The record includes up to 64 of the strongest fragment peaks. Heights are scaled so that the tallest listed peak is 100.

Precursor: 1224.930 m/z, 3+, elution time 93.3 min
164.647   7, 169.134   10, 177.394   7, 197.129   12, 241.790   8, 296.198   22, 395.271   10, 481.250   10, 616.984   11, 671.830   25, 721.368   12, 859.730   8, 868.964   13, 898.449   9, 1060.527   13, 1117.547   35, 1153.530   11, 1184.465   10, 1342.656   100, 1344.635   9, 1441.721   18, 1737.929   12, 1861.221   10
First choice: GQTEPDPAQDIELELDGQPVVVPQGPPVQC[Carboxymethyl]PSFK
Confidence: 0.60
Next best: none of these (prob. 0.40)
Assigned peaks:
164.647   7 <?>, 169.134   10 <internal PV-CO>, 177.394   7 <?>, 197.129   12 <internal PV>, 241.790   8 <?>, 296.198   22 <internal PVV>, 395.271   10 <internal PVVV>, 481.250   10 <?>, 616.984   11 <?>, 671.830   25 <y12(2+)>, 721.368   12 <y13(2+)>, 859.730   8 <?>, 868.964   13 <y16(2+)>, 898.449   9 <?>, 1060.527   13 <y9>, 1117.547   35 <y10>, 1153.530   11 <?>, 1184.465   10 <?>, 1342.656   100 <y12>, 1344.635   9 <?>, 1441.721   18 <y13>, 1737.929   12 <?>, 1861.221   10 <?>

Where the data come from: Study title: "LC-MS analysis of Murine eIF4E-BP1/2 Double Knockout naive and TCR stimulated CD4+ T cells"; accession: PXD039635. Source species: Mus musculus. The sample: material: CD4+ T cells. Proteins were subjected to digestion with trypsin. These spectra were measured on Orbitrap Fusion.